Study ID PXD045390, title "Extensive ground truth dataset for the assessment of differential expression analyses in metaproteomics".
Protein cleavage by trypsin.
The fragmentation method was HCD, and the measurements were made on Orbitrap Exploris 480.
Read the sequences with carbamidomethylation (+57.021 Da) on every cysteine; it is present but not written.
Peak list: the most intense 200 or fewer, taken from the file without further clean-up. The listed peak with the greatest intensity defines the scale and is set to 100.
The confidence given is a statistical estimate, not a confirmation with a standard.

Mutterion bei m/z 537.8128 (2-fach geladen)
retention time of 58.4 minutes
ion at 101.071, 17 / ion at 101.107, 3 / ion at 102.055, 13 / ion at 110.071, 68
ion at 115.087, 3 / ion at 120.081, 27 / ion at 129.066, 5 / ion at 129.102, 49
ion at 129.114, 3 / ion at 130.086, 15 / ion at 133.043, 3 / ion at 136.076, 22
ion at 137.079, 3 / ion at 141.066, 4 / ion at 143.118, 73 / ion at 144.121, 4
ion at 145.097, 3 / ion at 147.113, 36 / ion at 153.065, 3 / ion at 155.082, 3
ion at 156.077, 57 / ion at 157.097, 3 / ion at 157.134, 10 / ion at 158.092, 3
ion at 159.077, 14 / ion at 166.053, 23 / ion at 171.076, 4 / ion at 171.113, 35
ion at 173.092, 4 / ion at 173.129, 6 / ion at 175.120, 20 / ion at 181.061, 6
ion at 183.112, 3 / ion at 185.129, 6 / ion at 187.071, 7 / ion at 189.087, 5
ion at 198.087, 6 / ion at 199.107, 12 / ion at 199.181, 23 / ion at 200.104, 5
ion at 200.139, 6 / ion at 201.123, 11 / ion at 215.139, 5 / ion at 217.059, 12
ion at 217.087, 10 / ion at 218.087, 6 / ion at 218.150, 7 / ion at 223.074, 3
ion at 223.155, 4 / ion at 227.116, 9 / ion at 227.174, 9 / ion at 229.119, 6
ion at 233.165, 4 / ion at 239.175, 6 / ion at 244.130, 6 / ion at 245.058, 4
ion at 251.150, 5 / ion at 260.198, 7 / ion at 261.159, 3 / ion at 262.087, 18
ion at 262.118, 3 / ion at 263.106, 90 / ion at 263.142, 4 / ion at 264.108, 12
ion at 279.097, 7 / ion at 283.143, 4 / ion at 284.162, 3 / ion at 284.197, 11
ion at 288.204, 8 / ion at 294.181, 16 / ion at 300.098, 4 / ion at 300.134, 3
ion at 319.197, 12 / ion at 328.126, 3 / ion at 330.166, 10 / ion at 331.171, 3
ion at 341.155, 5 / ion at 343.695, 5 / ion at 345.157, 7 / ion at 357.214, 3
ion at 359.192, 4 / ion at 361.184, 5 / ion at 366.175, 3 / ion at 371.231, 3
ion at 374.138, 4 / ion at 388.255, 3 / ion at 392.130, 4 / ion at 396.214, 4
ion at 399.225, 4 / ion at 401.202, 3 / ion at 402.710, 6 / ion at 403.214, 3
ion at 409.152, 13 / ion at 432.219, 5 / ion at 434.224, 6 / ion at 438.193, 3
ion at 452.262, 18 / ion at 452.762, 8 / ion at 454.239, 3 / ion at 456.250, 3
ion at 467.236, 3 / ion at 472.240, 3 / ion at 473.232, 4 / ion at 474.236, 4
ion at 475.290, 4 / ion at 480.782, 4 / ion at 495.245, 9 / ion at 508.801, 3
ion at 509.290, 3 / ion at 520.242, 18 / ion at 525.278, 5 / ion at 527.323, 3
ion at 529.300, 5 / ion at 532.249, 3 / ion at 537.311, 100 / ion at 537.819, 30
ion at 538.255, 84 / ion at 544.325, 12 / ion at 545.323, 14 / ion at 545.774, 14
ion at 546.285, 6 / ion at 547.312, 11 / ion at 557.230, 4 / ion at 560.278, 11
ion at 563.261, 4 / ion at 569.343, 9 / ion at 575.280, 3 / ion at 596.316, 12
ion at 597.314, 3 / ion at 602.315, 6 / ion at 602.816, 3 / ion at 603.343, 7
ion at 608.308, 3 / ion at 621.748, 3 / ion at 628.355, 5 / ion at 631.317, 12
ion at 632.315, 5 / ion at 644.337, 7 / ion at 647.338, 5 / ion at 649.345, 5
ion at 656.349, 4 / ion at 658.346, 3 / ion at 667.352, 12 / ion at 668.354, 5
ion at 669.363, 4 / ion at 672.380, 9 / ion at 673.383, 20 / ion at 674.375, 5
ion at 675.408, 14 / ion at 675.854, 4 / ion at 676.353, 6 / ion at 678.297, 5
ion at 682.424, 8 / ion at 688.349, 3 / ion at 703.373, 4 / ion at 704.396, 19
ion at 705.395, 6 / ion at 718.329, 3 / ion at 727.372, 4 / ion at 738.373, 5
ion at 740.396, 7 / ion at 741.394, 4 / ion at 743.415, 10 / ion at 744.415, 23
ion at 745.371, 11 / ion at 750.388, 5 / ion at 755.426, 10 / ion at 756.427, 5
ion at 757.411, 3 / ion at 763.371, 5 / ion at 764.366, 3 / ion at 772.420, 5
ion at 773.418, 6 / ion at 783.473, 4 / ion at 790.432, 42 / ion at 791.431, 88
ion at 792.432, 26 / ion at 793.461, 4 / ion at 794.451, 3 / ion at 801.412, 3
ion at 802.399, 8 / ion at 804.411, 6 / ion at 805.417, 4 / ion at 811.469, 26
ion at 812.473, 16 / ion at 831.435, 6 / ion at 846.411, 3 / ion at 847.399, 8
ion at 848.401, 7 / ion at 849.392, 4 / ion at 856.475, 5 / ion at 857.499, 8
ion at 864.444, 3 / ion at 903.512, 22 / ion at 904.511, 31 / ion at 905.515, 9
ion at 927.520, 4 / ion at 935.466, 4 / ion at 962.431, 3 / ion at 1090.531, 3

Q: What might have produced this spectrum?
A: GLISTQSGALK
Reliability: 0.99

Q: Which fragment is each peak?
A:
* 791.431 = y8
* 143.118 = a2
* 129.102 = y1-H2O
* 147.113 = y1
* 171.113 = b2
* 904.511 = y9
* 792.432 = y8+i
* 704.396 = y7
* 101.071 = Q immonium
* 130.086 = y1-NH3
* 284.197 = b3
* 905.515 = y9+i
* 260.198 = y2
* 603.343 = y6
* 705.395 = y7+i
* 773.418 = y8-H2O
* 529.300 = precursor-NH3(2+)
* 343.695 = y7-H2O(2+)
* 475.290 = y5
* 396.214 = y8(2+)
* 144.121 = a2+i
* 371.231 = b4
* 101.107 = K immonium
* 388.255 = y4
Looks chimeric with: TDLAQGLAQR (2+), giving y1 175.120, b3 330.166, b4 401.202, y5 544.325, y6 672.380, y7 743.415